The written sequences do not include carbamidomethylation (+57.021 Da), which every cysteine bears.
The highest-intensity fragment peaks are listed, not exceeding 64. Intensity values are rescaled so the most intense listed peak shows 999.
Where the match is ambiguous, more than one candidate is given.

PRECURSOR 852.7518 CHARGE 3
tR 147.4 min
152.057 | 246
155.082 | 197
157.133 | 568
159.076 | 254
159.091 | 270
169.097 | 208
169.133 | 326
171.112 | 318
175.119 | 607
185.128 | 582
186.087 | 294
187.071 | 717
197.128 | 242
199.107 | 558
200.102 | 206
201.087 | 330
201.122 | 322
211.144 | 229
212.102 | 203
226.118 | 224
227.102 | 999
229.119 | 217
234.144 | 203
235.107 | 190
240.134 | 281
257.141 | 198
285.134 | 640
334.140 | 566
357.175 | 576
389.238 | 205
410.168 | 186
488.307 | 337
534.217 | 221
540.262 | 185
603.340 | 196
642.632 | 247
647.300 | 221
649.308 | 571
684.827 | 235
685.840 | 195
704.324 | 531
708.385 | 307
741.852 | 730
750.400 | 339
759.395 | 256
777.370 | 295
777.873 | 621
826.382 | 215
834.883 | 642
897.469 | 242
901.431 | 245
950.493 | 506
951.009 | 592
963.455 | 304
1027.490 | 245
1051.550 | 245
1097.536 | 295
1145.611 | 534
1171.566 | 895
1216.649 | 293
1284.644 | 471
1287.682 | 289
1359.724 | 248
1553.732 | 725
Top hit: DAFAELGLSVPETEAEFFDVLEK
Conf.: confident
Chemical formula: C117H174N24O40
Calculated monoisotopic mass: 2555.2319 Da
Precursor mass error: +0.6 ppm
Explained intensity: 20%
Backbone bonds with an ion: 10 of 22
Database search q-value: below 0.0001
Protein match: Probable sugar-binding periplasmic protein (SPO1839, Q5LSC9)
Residues: 145-167
Protein's organism: Ruegeria pomeroyi
Peak labels: 159.076 -> a2, 187.071 -> b2, 334.140 -> b3, 389.238 -> y3, 410.168 -> int. FFD, 488.307 -> y4, 534.217 -> b5, 647.300 -> b6, 704.324 -> b7, 750.400 -> y6, 777.370 -> y13²⁺, 897.469 -> y7, 1553.732 -> y13

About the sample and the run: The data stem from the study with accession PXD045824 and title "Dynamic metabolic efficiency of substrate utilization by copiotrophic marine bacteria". The study covers Alteromonas macleodii and Ruegeria pomeroyi DSS-3. Sample details: strain: DSS-3; material: cells; medium: glucose + acetate. enzyme=trypsin. MS used: Orbitrap Fusion.